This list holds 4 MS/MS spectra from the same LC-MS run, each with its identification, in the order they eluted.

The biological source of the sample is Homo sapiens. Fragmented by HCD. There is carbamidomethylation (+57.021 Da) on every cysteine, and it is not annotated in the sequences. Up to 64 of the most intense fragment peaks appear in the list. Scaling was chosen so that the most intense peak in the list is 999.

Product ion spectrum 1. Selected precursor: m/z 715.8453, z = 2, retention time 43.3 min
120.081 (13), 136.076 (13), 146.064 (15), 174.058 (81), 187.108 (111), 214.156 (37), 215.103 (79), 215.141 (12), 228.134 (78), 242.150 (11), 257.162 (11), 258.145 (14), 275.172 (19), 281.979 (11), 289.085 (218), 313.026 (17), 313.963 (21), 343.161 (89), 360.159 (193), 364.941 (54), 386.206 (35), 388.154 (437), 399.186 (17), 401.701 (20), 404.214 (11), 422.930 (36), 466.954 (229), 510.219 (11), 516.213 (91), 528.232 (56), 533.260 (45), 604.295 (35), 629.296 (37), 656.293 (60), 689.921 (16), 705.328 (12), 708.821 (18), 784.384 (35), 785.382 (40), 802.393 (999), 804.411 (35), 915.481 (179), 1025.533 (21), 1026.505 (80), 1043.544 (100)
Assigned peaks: y2 +QK = 275.172, y3 +E = 404.214, y4 +E = 533.260, y5 +A = 604.295, y7 +PT = 802.393, y7²⁺ = 401.701, y8 +I = 915.481, y9 +Q = 1043.544, b1 +(ac)-M = 174.058, b2 +D = 289.085, b3 +V = 388.154, b4 +Q = 516.213, b5 +I = 629.296, y2-H2O = 257.162, y2-NH3 = 258.145, y3-H2O = 386.206, y7-H2O = 784.384, y9-H2O = 1025.533, y9-NH3 = 1026.505, a1 = 146.064, a3 = 360.159, DV-CO internal = 187.108, QI-CO internal = 214.156, DV internal = 215.103, VQ internal = 228.134, QI internal = 242.150, DVQ internal = 343.161, PTAE internal = 399.186, PTAEE internal = 528.232, PTAEEQ internal = 656.293
Peptide candidates:
* (ac)-MDVQIPTAEEQK: 0.99
Formula: C60H99N15O23S | Bond coverage: 9 of 11 | Precursor neutral mass: 1429.676 Da

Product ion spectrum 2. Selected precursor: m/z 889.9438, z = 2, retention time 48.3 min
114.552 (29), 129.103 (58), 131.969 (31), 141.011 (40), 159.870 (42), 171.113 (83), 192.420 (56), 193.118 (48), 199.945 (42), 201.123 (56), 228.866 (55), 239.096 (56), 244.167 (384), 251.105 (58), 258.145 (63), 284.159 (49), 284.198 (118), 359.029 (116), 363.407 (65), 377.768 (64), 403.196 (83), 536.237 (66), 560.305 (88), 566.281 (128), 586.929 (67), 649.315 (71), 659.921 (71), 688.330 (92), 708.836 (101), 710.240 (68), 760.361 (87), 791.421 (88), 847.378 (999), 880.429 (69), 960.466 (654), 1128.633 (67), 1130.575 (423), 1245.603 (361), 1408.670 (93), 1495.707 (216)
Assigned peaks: y2 +PK = 244.167, y5 +QST = 560.305, y8 +GDD = 847.378, y9 +L = 960.466, y11 +GL = 1130.575, y12 +D = 1245.603, y13 +Y = 1408.670, y14 +S = 1495.707, b2 +LG = 171.113, b3 +L = 284.198, b6 +SYD = 649.315, y1-H2O = 129.103, b7-H2O = 688.330, LS internal = 201.123, SY internal = 251.105, GLS internal = 258.145
Peptide candidates:
* LGLSYDGLLGDDQSTPK: 0.99
Formula: C77H123N19O29 | Bond coverage: 9 of 16 | Precursor neutral mass: 1777.873 Da

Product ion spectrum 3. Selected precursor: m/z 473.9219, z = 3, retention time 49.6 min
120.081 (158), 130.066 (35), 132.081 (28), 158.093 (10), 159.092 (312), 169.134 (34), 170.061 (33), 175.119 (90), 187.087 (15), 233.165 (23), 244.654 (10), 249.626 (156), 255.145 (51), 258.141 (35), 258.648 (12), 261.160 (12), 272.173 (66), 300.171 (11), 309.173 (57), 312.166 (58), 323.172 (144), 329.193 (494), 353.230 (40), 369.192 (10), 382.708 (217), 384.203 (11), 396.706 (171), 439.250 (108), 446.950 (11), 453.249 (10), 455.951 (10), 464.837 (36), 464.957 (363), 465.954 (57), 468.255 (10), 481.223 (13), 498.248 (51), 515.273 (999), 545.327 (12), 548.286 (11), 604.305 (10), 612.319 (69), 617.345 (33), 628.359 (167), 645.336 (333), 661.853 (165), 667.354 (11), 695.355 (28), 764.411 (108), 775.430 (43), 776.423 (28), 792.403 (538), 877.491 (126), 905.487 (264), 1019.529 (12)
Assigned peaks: y1 +R = 175.119, y2 +P = 272.173, y3 +G = 329.193, y4 +W = 515.273, y4²⁺ = 258.141, y5 +L = 628.359, y6 +F = 775.430, y9²⁺ +RYE = 612.319, y10²⁺ +V = 661.853, b3 +PVR = 353.230, b4²⁺ +Y = 258.648, b5 +E = 645.336, b5²⁺ = 323.172, b6 +F = 792.403, b6²⁺ = 396.706, b7 +L = 905.487, b7²⁺ = 453.249, y1-NH3 = 158.093, y2-NH3 = 255.145, y3-NH3 = 312.166, y4-NH3 = 498.248, y4-NH3²⁺ = 249.626, a2 = 169.134, a5 = 617.345, a6 = 764.411, a7 = 877.491, FL-CO internal = 233.165, FL internal = 261.160, LW internal = 300.171, VRYE internal = 548.286, Imm-F = 120.081, Imm-W = 159.092
Peptide candidates:
* PVRYEFLWGPR: 0.99
Formula: C69H98N18O15 | Bond coverage: 10 of 10 | Precursor neutral mass: 1418.744 Da

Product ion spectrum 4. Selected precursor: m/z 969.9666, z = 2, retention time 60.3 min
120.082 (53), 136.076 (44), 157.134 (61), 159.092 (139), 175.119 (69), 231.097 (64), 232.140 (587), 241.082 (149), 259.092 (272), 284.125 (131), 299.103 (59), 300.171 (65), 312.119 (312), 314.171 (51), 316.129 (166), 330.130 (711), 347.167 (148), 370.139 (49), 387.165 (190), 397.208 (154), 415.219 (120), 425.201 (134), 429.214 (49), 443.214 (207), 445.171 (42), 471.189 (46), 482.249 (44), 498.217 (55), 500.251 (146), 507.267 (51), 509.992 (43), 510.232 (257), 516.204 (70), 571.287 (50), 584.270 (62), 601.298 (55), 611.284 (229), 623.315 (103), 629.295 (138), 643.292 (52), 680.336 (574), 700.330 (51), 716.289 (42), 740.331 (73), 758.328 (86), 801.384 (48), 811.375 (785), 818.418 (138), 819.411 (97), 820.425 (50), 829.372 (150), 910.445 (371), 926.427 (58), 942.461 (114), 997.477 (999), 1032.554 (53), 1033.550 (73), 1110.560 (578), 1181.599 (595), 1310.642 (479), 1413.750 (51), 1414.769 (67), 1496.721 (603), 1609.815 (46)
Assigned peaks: y1 +R = 175.119, y2 +G = 232.140, y3 +D = 347.167, y4 +Y = 510.232, y5 +L = 623.315, y6 +G = 680.336, y7 +M = 811.375, y8 +V = 910.445, y9 +S = 997.477, y10 +L = 1110.560, y11 +A = 1181.599, y12 +E = 1310.642, y13 +W = 1496.721, y14 +I = 1609.815, b2 +EE = 259.092, b3 +A = 330.130, b4 +I = 443.214, b5 +W = 629.295, b6 +E = 758.328, b7 +A = 829.372, b8 +L = 942.461, b2-H2O = 241.082, b3-H2O = 312.119, b4-H2O = 425.201, b5-H2O = 611.284, b6-H2O = 740.331, a2 = 231.097, a4 = 415.219, a5 = 601.298, IW internal = 300.171, EAI internal = 314.171, WE internal = 316.129, WEA internal = 387.165, IWE internal = 429.214, EAIW internal = 500.251, Imm-Y = 136.076, Imm-W = 159.092
Peptide candidates:
* EEAIWEALSVMGLYDGR: 0.99
Formula: C86H131N21O28S | Bond coverage: 15 of 16 | Precursor neutral mass: 1937.919 Da